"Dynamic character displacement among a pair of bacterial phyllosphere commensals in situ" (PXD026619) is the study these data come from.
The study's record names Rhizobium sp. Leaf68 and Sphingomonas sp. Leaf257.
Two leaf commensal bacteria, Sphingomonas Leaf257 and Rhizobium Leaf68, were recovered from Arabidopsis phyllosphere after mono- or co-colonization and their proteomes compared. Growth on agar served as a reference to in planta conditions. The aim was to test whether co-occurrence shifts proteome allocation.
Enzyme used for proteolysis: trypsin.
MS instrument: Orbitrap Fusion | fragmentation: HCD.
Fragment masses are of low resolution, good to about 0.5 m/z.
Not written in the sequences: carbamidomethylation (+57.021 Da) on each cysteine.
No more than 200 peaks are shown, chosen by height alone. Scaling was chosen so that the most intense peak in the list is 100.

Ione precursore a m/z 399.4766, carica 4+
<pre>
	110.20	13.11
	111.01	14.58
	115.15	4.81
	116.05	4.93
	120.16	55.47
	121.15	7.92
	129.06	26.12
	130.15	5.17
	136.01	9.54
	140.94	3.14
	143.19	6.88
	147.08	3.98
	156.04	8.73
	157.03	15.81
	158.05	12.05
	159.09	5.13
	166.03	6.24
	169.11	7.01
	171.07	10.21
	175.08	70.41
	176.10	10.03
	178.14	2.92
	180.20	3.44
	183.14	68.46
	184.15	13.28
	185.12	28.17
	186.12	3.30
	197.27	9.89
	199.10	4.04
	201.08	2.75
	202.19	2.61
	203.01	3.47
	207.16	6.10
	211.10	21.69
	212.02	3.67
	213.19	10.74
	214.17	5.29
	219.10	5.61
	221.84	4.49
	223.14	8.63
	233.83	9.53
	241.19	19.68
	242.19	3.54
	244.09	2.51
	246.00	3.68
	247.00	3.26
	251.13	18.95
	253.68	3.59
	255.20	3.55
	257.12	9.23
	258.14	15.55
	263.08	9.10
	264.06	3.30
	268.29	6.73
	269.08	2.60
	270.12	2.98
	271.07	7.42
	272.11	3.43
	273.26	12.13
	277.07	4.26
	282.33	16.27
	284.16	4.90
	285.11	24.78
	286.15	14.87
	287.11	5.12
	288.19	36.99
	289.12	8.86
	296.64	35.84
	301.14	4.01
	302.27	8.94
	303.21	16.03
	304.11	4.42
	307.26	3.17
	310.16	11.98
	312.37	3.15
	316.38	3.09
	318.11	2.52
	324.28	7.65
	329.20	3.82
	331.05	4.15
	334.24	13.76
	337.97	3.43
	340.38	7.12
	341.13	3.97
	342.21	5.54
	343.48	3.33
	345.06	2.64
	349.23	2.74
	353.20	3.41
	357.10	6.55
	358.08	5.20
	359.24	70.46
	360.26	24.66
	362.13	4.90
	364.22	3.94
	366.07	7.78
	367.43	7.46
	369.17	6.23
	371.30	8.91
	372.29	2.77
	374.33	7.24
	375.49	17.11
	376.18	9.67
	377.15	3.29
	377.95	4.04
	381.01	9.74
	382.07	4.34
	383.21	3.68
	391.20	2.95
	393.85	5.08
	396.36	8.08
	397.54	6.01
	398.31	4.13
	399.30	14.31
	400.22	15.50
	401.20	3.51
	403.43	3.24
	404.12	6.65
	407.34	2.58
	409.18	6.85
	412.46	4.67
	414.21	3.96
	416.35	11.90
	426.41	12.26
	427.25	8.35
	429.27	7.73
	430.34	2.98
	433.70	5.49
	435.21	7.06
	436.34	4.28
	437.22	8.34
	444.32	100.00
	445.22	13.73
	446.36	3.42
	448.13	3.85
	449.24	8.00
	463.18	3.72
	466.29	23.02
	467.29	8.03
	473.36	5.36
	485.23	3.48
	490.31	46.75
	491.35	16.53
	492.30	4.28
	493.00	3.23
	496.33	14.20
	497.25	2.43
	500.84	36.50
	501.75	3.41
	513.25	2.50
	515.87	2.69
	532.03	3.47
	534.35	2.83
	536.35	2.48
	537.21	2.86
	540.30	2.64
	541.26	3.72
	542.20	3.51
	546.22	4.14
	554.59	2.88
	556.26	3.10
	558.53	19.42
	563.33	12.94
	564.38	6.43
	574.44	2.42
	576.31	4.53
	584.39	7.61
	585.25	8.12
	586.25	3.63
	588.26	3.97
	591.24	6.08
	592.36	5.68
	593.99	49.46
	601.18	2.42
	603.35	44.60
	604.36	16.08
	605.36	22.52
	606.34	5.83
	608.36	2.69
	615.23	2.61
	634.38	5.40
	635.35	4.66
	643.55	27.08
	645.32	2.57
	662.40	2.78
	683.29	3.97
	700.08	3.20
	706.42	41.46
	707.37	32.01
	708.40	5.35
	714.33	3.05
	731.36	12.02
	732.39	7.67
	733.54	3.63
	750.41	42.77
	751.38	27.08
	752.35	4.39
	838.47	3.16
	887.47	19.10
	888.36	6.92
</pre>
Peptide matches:
1) VPIVADIHFHYKR 0.99
Chemical formula: C76H115N21O17; Theoretical neutral mass: 1593.8780 Da; Error: -0.4 ppm; Explained intensity: 31%; Backbone bonds with an ion: 11 of 12; Order not shown by the fragments: V1-P2
Peaks accounted for:
Imm-H 110.20
Imm-F 120.16
Imm-Y 136.01
y1 175.08
b2 197.27
y3(2+) 233.83
y6(3+) 296.64
y2 303.21
b3 310.16
y6(2+) 444.32
y3 466.29
y3 iso1 467.29
y7(2+) 500.84
y8(2+) 558.53
y9(2+) 593.99
y4 603.35
y4 iso1 604.36
y10(2+) 643.55
y5 750.41
y5 iso1 751.38
y6 887.47
y6 iso1 888.36